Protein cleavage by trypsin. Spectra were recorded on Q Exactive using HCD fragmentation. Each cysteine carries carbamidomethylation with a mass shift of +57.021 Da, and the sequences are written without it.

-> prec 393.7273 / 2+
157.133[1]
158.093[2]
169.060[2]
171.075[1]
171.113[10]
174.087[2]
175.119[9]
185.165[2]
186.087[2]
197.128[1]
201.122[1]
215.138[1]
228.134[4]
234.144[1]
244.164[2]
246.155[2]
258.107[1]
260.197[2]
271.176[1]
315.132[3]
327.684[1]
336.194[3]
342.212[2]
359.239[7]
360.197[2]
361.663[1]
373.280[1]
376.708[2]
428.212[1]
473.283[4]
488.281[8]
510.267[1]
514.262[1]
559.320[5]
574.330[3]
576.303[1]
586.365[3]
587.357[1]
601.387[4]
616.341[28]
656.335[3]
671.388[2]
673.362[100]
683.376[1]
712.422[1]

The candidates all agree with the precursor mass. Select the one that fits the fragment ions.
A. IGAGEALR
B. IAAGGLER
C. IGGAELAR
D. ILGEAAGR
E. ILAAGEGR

Answer: C
Matches among the b and y ions: 7 for A, 2 for B, 10 for C, 2 for D and 2 for E.

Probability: 99%
Ion assignments: y1 +R = 175.119; y2 +A = 246.155; y3 +L = 359.239; y4 +E = 488.281; y5 +A = 559.320; y6 +G = 616.341; y7 +G = 673.362; b2 +IG = 171.113; b3 +G = 228.134; b5 +AE = 428.212; y1-17 = 158.093; y3-17 = 342.212; y7-17 = 656.335; int. GGA = 186.087; int. GAE = 258.107; int. GGAE = 315.132